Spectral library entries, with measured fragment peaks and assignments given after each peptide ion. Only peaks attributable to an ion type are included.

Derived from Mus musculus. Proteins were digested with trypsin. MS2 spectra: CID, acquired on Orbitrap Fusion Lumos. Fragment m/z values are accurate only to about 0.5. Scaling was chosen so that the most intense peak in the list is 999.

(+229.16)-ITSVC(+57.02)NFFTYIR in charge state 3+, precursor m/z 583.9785
mass=451.21, height=199 [y3]
mass=452.94, height=126 [b6 2+]
mass=480.90, height=106 [y7 2+]
mass=526.30, height=999 [b7 2+]
mass=552.25, height=491 [y4]
mass=561.06, height=347 [y8 2+]
mass=599.93, height=146 [b8 2+]
mass=630.46, height=432 [b4]
mass=650.22, height=171 [b9 2+]
mass=699.32, height=815 [y5]
mass=700.41, height=123 [y5 M+1]
mass=788.30, height=181 [b11 2+]
mass=790.30, height=109 [b5]
mass=846.38, height=104 [y6]
mass=904.40, height=166 [b6]
mass=960.33, height=86 [y7]
Reliability: 99%

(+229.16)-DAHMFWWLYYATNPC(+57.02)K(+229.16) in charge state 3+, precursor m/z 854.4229
mass=376.36, height=59 [y1]
mass=509.12, height=46 [b6 2+]
mass=602.48, height=103 [b7 2+]
mass=633.27, height=528 [y3]
mass=634.30, height=202 [y3 M+1]
mass=658.69, height=121 [b8 2+]
mass=740.49, height=413 [b9 2+]
mass=747.34, height=114 [y4]
mass=748.51, height=66 [y4 M+1]
mass=821.61, height=89 [b10 2+]
mass=831.28, height=51 [b5]
mass=908.42, height=192 [b12 2+]
mass=939.60, height=999 [y12 2+]
mass=965.37, height=654 [b13 2+]
mass=1013.61, height=60 [b14 2+]
Reliability: 99%

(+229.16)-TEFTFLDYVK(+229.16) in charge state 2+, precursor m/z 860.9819
mass=376.39, height=263 [y1]
mass=460.26, height=241 [b2]
mass=607.20, height=160 [b3]
mass=638.31, height=910 [y3]
mass=690.22, height=132 [b4-H2O]
mass=708.19, height=185 [b4]
mass=753.37, height=164 [y4]
mass=852.00, height=380 [p-H2O 2+]
mass=968.29, height=139 [b6]
mass=1083.51, height=999 [b7]
mass=1084.44, height=167 [b7 M+1]
mass=1114.46, height=171 [y7]
mass=1246.53, height=111 [b8]
mass=1261.74, height=178 [y8]
mass=1345.53, height=178 [b9]
Reliability: 99%

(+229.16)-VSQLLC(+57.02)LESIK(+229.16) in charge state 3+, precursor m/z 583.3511
mass=376.26, height=715 [y1]
mass=377.24, height=67 [y1 M+1]
mass=465.63, height=67 [b6 2+]
mass=489.15, height=114 [y2]
mass=522.31, height=153 [b7 2+]
mass=544.07, height=54 [b3]
mass=576.40, height=187 [y3]
mass=577.56, height=52 [y3 M+1]
mass=621.20, height=184 [b9-H2O 2+]
mass=630.32, height=146 [b9 2+]
mass=677.96, height=999 [b10-H2O 2+]
mass=686.97, height=290 [b10 2+]
mass=705.35, height=51 [y4]
mass=770.32, height=90 [b5]
mass=930.49, height=60 [b6]
Reliability: 99%